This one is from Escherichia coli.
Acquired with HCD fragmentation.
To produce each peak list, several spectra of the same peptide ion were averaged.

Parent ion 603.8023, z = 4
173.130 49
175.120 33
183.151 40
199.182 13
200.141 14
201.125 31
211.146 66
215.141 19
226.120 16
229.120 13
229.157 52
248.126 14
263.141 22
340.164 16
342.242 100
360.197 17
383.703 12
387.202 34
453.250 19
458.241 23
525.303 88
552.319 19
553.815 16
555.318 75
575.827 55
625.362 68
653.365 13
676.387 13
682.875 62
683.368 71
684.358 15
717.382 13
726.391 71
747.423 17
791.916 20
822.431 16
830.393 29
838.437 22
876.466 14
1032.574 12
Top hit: SLTHLMM(ox)MSDVTPIYFRPTR [high] or SLTHLM(ox)MMSDVTPIYFRPTR [very low]
Mods: oxidation on M7; Elemental formula: C106H170N28O30S3; Calculated monoisotopic mass: 2411.1800 Da; Share of listed intensity explained: 58%; Bonds covered: 9 of 19; Protein: Inducible lysine decarboxylase (cadA, P0A9H3); Position in protein: 247-266; Residues whose order the peaks leave open: S1-L2, T3-L5, M6-M7, P13-T19
Assigned peaks for the leading candidate: 525.30 y8++; 726.39 y12++; 683.37 y11++ 13C; 625.36 y10++; 211.15 internal PI; 682.88 y11++; 575.83 y9++; 173.13 a2; 183.15 internal PI-CO; 175.12 y1; 201.13 b2; 830.39 b7; 791.92 y13++; 552.32 b5; 215.14 internal LT; 822.43 y6-NH3; 717.38 y12-H2O++; 1032.57 y8-NH3